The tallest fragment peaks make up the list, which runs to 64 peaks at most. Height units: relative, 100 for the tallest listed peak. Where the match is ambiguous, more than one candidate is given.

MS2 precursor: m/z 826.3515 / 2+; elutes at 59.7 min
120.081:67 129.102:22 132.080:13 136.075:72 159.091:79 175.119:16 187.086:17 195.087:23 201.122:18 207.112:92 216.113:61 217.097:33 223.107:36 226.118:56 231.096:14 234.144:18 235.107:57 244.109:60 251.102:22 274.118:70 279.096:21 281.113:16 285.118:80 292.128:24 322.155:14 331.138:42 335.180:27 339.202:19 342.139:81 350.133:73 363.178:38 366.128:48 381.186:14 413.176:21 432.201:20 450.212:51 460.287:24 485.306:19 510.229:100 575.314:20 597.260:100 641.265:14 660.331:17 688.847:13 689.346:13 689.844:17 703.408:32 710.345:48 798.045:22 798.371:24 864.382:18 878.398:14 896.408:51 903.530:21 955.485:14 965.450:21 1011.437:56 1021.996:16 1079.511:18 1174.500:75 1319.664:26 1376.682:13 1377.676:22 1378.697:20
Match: FSGWYDADLSPAGHE
Conf.: high, 99%
Modifications: none | Molecular formula: C75H98N18O25 | Explained intensity: 68% | Cleavages seen: 11 of 14 | Measured neutral mass: 1650.688 Da | Termini: one end was not made by the enzyme | Order not shown by the fragments: F1-S2, A7-D8, H14-E15
Identified fragments:
120.081 67 imm(F)
129.102 22 n/a
132.080 13 n/a
136.075 72 imm(Y)
159.091 79 imm(W)
175.119 16 n/a
187.086 17 n/a
195.087 23 int GH
201.122 18 int LS
207.112 92 a2
216.113 61 int GW-28
217.097 33 b2-18
223.107 36 n/a
226.118 56 int PAG
231.096 14 n/a
234.144 18 n/a
235.107 57 b2
244.109 60 int GW
251.102 22 int YD-28
274.118 70 b3-18
279.096 21 int YD
281.113 16 n/a
285.118 80 y2
292.128 24 b3
322.155 14 n/a
331.138 42 int SGW
335.180 27 n/a
339.202 19 n/a
342.139 81 y3
350.133 73 int YDA
363.178 38 int PAGH
366.128 48 n/a
381.186 14 n/a
413.176 21 y4
432.201 20 n/a
450.212 51 n/a
460.287 24 n/a
485.306 19 n/a
510.229 100 y5
575.314 20 n/a
597.260 100 y6
641.265 14 b5
660.331 17 n/a
688.847 13 n/a
689.346 13 n/a
689.844 17 n/a
703.408 32 n/a
710.345 48 y7
798.045 22 n/a
798.371 24 n/a
864.382 18 n/a
878.398 14 y9-18
896.408 51 y9
903.530 21 n/a
955.485 14 n/a
965.450 21 n/a
1011.437 56 y10
1021.996 16 n/a
1079.511 18 n/a
1174.500 75 y11
1319.664 26 n/a
1376.682 13 n/a
1377.676 22 n/a
1378.697 20 n/a

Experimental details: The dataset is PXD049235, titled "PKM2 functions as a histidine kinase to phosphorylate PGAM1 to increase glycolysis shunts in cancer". The sample is from Homo sapiens. The sample: strain: A549; material: cells; extract: PGAM1 immunoprecipitate, in-gel digest. Cleavage enzyme: trypsin. MS/MS on Q Exactive HF, fragmentation by HCD.